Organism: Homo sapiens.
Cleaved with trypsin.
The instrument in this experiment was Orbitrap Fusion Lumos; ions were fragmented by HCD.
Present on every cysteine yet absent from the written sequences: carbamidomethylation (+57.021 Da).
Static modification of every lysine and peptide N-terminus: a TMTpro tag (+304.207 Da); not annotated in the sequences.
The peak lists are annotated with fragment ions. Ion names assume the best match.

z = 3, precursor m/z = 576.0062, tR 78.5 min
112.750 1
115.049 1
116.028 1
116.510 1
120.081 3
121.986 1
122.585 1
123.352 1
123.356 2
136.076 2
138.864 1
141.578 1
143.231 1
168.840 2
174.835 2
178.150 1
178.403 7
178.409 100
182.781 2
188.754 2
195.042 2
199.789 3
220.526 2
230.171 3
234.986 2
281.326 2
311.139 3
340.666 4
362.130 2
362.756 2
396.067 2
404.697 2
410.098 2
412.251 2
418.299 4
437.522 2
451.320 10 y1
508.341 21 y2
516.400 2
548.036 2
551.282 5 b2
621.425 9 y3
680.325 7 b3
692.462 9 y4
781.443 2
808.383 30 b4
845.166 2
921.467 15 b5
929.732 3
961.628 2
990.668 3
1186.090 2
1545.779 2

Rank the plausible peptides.
DMEQLLALGK - confident

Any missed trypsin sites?
It has none.

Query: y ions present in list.
y1, y2, y3 and y4.